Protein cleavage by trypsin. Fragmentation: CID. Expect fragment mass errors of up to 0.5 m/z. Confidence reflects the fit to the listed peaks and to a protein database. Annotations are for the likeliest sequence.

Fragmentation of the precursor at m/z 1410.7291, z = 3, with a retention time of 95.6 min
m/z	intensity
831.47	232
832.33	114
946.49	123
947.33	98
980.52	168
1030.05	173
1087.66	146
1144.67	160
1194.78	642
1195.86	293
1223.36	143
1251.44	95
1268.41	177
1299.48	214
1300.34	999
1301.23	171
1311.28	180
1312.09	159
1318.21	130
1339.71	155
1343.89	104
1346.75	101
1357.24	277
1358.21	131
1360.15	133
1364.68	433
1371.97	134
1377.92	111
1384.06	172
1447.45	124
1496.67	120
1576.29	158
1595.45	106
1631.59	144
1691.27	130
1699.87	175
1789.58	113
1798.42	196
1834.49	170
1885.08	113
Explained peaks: 1194.78 = y21++, 831.47 = y7, 1299.48 = y23++, 1030.05 = y18++, 980.52 = y17++, 1087.66 = y19++, 1691.27 = y30++ or b32-H2O++, 946.49 = y8, 1251.44 = y22++
Sequences that fit:
#1 LALYTACGGVNPQQCLPITLDVGTENEELLKDPLYIGLR (90%)
Modifications: none
Theoretical neutral mass: 4229.1752 Da
Intensity explained: 25%
Backbone bonds with an ion: 8 of 38
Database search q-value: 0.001
Precursor neutral mass: 4229.165 Da